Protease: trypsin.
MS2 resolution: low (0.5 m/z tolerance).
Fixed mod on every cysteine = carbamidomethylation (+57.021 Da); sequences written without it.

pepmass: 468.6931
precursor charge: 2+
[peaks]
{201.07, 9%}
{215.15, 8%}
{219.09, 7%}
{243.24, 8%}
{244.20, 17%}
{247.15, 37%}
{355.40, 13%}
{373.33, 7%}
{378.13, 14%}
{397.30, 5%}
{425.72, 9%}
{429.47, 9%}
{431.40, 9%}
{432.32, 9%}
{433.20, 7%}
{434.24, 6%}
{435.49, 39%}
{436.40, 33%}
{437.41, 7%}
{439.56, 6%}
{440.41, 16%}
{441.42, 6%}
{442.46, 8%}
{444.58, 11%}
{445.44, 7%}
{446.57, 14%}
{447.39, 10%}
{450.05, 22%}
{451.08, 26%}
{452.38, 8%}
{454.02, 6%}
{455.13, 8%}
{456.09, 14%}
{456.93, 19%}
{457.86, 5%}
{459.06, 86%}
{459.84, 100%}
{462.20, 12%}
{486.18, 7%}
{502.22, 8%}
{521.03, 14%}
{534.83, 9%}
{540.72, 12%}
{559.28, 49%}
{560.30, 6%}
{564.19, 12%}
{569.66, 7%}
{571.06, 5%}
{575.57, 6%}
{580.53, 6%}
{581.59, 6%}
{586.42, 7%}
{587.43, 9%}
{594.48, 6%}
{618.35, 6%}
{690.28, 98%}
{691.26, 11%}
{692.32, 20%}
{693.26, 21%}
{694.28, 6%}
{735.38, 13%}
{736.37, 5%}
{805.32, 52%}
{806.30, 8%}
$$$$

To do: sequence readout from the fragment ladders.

Precursor m/z = 468.6931, charge = 2+, neutral mass = 935.372 Da.

y series, read from the C-terminus, starting from water plus a proton (19.018):
y2 244.20: +225.18 = perhaps K/Q + P (order unknown)
y3 373.33: +129.13 = E
y4 502.22: +128.89 = E
y5 559.28: +57.06 = G
y6 690.28: +131.00 = M
y7 805.32: +115.04 = D
Remaining mass between the last y ion and MH+: 131.06 = M

Stepping through the b ions from the N-terminus, beginning from a proton (1.007):
b2 247.15: +246.14 = perhaps D + M, or F + V, or M(+15.99) + V (order unknown)
b3 378.13: +130.98 = M
b ion 564.19: +186.06 = perhaps W, or A + D, or E + G, or S + V (order unknown)
b ion 693.26: +129.07 = E
Final b -> MH+ less water: 225.11 = perhaps K/Q + P (order unknown)

Putting the steps together: MDMGEE<gap 225.18>. This is not a full sequence.

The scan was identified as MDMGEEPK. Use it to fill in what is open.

225.18 = PK (calculated 225.148)
Its calculated mass is 935.373 Da, and the precursor gives 935.372.

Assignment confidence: 0.99
Labelled peaks:
219.09,a2+
244.20,y2+
247.15,b2+
373.33,y3+
378.13,b3+
459.84,precursor-H2O++
502.22,y4+
559.28,y5+
560.30,y5+ isotope
564.19,b5+
690.28,y6+
691.26,y6+ isotope
693.26,b6+
694.28,b6+ isotope
805.32,y7+
806.30,y7+ isotope